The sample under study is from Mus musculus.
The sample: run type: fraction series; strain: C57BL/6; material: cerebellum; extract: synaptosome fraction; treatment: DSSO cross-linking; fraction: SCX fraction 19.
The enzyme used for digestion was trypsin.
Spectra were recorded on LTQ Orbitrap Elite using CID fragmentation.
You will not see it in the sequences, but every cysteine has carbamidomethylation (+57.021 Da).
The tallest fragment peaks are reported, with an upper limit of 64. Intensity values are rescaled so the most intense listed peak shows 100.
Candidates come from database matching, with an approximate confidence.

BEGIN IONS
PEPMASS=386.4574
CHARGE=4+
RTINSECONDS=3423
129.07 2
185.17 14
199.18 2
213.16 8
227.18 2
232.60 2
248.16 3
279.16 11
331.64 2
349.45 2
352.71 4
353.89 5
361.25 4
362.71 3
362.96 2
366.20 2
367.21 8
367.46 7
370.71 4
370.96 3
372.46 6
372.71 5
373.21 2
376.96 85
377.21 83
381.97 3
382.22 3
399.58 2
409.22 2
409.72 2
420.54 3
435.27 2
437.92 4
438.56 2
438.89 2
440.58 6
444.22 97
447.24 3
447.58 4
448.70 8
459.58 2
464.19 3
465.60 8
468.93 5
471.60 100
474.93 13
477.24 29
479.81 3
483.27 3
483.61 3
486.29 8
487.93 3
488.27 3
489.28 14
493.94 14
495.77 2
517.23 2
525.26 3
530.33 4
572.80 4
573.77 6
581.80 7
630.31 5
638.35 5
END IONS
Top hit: LVALIHPHQDEDR
Estimated probability: 50%
Could also be: IVALIHPHQDEDR - 50%
Observed mass: 1541.800 Da
Annotated peaks (best match): 331.64 y5²⁺, 448.70 y7²⁺, 517.23 y8²⁺, 573.77 y9²⁺, 630.31 y10²⁺, 420.54 y10³⁺, 444.22 y11³⁺, 477.24 y12³⁺, 213.16 b2, 185.17 a2, 435.27 int(ALIH)